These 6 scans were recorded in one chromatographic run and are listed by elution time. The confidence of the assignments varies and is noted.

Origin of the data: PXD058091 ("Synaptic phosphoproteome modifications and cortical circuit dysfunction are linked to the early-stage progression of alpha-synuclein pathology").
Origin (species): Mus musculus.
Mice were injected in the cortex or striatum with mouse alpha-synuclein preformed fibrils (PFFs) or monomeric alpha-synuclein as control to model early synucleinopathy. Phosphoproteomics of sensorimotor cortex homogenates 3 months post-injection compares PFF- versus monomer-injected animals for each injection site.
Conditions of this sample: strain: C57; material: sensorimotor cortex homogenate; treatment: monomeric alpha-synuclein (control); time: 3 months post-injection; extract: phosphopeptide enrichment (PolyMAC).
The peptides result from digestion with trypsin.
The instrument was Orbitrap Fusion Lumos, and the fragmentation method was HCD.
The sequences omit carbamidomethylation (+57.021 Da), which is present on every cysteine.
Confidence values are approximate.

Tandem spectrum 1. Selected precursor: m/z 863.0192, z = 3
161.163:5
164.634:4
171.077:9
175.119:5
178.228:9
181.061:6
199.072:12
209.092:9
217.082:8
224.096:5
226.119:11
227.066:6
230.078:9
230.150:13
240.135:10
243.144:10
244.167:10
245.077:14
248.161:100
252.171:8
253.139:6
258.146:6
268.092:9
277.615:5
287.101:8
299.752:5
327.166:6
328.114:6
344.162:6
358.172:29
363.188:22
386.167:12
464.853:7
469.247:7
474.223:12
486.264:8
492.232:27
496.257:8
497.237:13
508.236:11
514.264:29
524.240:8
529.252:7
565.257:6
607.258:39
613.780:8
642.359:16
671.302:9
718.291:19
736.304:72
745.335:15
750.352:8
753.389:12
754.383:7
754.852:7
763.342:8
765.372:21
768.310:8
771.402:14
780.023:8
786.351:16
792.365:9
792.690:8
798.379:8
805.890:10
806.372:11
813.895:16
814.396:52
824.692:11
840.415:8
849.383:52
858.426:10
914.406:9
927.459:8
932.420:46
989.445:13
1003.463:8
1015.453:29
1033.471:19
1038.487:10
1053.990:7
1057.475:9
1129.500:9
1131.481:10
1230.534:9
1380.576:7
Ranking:
#1 KNDGVKESSES(+79.97)TNTT(+79.97)IEDEDTK | 25%
#2 KNDGVKESSEST(+79.97)NTT(+79.97)IEDEDTK | 15%
#3 KNDGVKESS(+79.97)ESTNTT(+79.97)IEDEDTK | 15%
#4 KNDGVKESSES(+79.97)TNT(+79.97)TIEDEDTK | 10%
#5 other | 35%
Too few site-determining ions to place the modification firmly.
Fragment ions (top candidate):
248.161  y2
736.304  y6
849.383  y7
932.420  y8-H3PO4
607.258  y5
514.264  b5
358.172  b3
492.232  y4
363.188  y3
1033.471  y9-H3PO4
718.291  y6-H2O
642.359  b6
245.077  internal-ED
771.402  b7
497.237  b5-NH3
230.150  y2-H2O
199.072  internal-ES-H2O
474.223  y4-H2O
386.167  internal-NDGV
753.389  b7-H2O
226.119  b2-NH3
240.135  internal-KE-H2O
858.426  b8
243.144  b2
230.078  internal-ND
171.077  b3-NH3²⁺
1057.475  b10-NH3
496.257  b5-H2O
927.459  b9-H2O
217.082  internal-ES
486.264  a5
287.101  internal-NDG
840.415  b8-H2O
754.383  b7-NH3
258.146  internal-KE
227.066  internal-ED-H2O

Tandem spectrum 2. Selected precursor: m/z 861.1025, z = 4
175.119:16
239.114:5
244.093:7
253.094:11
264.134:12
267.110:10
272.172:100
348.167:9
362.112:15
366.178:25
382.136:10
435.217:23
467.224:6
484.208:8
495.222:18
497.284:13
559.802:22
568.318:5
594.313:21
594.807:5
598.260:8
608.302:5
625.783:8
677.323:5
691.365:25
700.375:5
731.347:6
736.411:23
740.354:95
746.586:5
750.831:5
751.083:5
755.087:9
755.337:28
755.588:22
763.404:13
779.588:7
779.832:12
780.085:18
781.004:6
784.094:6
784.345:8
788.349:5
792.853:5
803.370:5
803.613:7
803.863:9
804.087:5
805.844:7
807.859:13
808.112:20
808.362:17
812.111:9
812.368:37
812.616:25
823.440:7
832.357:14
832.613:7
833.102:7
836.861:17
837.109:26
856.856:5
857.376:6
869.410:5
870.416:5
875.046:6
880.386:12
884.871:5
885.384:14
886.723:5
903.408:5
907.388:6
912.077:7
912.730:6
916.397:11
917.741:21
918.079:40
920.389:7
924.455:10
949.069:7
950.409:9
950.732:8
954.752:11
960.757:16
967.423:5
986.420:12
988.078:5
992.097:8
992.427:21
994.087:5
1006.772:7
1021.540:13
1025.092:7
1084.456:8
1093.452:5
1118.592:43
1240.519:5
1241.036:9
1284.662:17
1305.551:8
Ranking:
#1 LDHELS(+79.97)LDRESEAGTGSSEHEDGEREGS(+79.97)PR | 75%
#2 LDHELSLDRES(+79.97)EAGTGSSEHEDGEREGS(+79.97)PR | 15%
Too few site-determining ions to place the modification firmly.
Fragment ions (top candidate):
272.172  y2
366.178  b3
435.217  y8-H3PO4²⁺
495.222  b4
175.119  y1
779.832  b13-NH3²⁺
264.134  y5-H3PO4²⁺
382.136  internal-DHE
348.167  b3-H2O
484.208  y8²⁺
625.783  y11-H3PO4²⁺
920.389  y18-H3PO4²⁺
805.844  y15-H3PO4²⁺
467.224  a4
884.871  y17-H3PO4²⁺
856.856  p-NH3⁴⁺
677.323  b6-H3PO4
608.302  b5

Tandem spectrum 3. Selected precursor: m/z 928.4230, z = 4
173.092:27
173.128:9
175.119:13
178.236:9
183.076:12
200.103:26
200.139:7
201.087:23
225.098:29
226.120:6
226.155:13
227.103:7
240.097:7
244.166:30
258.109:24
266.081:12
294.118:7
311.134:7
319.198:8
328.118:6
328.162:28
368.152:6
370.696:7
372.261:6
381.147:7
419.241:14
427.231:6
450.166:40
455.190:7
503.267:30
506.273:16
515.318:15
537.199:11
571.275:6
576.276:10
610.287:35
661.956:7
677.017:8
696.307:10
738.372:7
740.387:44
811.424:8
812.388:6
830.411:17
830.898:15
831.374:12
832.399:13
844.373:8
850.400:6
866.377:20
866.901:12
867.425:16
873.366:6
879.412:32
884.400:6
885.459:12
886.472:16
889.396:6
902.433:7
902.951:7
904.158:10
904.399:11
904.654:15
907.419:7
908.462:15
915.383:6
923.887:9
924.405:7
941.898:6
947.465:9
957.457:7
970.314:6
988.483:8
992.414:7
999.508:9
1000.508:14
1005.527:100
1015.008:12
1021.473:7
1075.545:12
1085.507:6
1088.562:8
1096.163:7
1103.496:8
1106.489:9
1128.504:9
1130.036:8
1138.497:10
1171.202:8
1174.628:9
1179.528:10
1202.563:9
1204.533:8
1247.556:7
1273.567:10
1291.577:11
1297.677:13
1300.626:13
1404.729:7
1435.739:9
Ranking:
#1 AEGAGTEEEGT(+79.97)PKESEPQAAADATEVKESTEEKPK | 55%
#2 AEGAGTEEEGTPKES(+79.97)EPQAAADATEVKESTEEKPK | 25%
#3 AEGAGT(+79.97)EEEGTPKESEPQAAADATEVKESTEEKPK | 10%
Too few site-determining ions to place the modification firmly.
Fragment ions (top candidate):
244.166  y2
173.092  a2
258.109  b3
201.087  b2
226.155  y2-H2O
183.076  b2-H2O
1075.545  y9
1015.008  y19²⁺
947.465  y8
1174.628  y10
677.017  y19³⁺
957.457  y18-H2O²⁺
738.372  y13²⁺
1404.729  y12
240.097  b3-H2O
311.134  b4-H2O
372.261  y3
368.152  b5-H2O

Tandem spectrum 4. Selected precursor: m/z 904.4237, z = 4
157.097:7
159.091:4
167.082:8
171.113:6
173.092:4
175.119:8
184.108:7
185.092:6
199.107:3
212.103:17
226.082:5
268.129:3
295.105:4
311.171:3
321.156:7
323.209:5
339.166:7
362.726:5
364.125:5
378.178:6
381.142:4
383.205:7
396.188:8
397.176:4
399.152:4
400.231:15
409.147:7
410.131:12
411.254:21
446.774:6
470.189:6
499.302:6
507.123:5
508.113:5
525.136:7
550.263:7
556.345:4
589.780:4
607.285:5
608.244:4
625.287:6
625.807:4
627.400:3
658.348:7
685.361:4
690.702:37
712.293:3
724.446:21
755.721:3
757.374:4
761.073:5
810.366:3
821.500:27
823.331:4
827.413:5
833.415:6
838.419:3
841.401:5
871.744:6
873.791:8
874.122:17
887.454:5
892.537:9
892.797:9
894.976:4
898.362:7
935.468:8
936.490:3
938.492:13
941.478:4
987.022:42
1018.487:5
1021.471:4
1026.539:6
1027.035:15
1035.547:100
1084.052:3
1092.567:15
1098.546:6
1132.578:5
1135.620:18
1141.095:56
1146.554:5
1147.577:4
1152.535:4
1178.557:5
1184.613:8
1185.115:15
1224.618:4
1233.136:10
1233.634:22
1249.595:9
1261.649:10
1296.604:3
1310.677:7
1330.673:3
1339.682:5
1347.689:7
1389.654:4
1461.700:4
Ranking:
#1 QNS(+79.97)DPTSEGPGPSPNPPSWVRPDNEAPPKVPQR | 98%
Fragment ions:
1035.547  y18²⁺
1141.095  y20²⁺
987.022  y17²⁺
690.702  y18³⁺
821.500  y7
1233.634  y11-NH3
411.254  y7²⁺
724.446  y6
1135.620  y10
212.103  internal-PN
874.122  y24³⁺ iso1
1027.035  y18-NH3²⁺
1092.567  y19²⁺
1185.115  y21²⁺ iso1
400.231  y3
938.492  y16²⁺
1233.136  y22²⁺
1261.649  y23²⁺
892.797  y25³⁺
892.537  y8
873.791  y24³⁺
167.082  internal-PS-H2O
396.188  internal-PSPN
175.119  y1
1184.613  y21²⁺
184.108  internal-PN-CO
550.263  internal-PGPSPN
658.348  y17³⁺
383.205  y3-NH3
157.097  internal-PS-CO
339.166  internal-PGPS
1347.689  y12
525.136  b4
898.362  b9-H3PO4
1026.539  y18-H2O²⁺
446.774  y8²⁺
499.302  y4
171.113  internal-PT-CO
185.092  internal-PS
226.082  b2-NH3
1132.578  y20-NH3²⁺
507.123  b4-H2O
362.726  y6²⁺
761.073  y20³⁺
323.209  internal-PPK
508.113  b4-NH3
159.091  imm. W
1224.618  y22-NH3²⁺
894.976  y15²⁺
627.400  y5
1330.673  y12-NH3
712.293  b7-H3PO4
199.107  internal-PT
1084.052  y19-NH3²⁺

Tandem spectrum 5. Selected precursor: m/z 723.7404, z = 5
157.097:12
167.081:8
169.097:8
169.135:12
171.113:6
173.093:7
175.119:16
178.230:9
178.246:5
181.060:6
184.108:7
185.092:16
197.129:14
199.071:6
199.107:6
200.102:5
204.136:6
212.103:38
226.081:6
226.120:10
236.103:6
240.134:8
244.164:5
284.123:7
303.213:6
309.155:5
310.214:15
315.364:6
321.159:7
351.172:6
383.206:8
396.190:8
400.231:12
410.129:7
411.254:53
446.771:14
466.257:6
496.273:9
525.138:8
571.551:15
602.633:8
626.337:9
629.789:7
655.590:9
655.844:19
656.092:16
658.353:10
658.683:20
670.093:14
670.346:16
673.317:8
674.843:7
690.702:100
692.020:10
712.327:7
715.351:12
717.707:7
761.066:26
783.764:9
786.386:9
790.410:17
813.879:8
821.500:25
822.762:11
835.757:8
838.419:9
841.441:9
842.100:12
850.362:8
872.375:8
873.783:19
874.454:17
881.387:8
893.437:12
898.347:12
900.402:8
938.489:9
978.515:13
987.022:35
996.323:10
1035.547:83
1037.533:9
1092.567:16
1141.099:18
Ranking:
#1 QNS(+79.97)DPTSEGPGPSPNPPSWVRPDNEAPPKVPQR | 35%
#2 QNSDPTSEGPGPS(+79.97)PNPPSWVRPDNEAPPKVPQR | 25%
#3 QNSDPTS(+79.97)EGPGPSPNPPSWVRPDNEAPPKVPQR | 15%
#4 QNSDPT(+79.97)SEGPGPSPNPPSWVRPDNEAPPKVPQR | 10%
Too few site-determining ions to place the modification firmly.
Fragment ions (top candidate):
690.702  y18³⁺
1035.547  y18²⁺
411.254  y7²⁺
212.103  internal-PN
987.022  y17²⁺
761.066  y20³⁺
821.500  y7
658.683  y17³⁺ iso1
873.783  y24³⁺
1141.099  y20²⁺
185.092  internal-PS
175.119  y1
1092.567  y19²⁺
446.771  y8²⁺
197.129  internal-VP
978.515  y17-NH3²⁺
157.097  internal-PS-CO
169.135  internal-VP-CO
400.231  y3
898.347  b9-H3PO4
996.323  b9
226.120  internal-PQ
658.353  y17³⁺
626.337  internal-PSWVR
841.441  y23³⁺
938.489  y16²⁺
396.190  internal-PSPN
167.081  internal-PS-H2O
169.097  internal-AP
525.138  b4
383.206  y3-NH3
184.108  internal-PN-CO
284.123  internal-EGP
199.107  internal-PT
171.113  internal-PT-CO
226.081  b2-NH3
309.155  internal-PNP

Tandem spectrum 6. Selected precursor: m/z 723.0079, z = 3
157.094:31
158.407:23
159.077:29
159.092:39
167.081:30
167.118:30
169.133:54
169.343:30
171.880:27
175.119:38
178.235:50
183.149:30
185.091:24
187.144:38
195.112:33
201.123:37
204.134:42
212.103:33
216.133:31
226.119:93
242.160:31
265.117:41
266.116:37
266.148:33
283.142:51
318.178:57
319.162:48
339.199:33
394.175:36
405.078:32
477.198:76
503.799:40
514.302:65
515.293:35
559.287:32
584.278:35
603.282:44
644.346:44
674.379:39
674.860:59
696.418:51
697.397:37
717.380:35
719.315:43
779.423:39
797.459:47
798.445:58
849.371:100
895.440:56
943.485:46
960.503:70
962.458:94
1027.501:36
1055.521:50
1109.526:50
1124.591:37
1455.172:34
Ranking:
#1 DKPTYDEIFYTLS(+79.97)PVNGK | 90%
Fragment ions:
849.371  b7
962.458  b8
226.119  b2-H2O
960.503  y9-H3PO4
514.302  y5
318.178  y3
895.440  y8
696.418  y7-H3PO4
1109.526  b9
797.459  y8-H3PO4
603.282  y10²⁺
204.134  y2
216.133  a2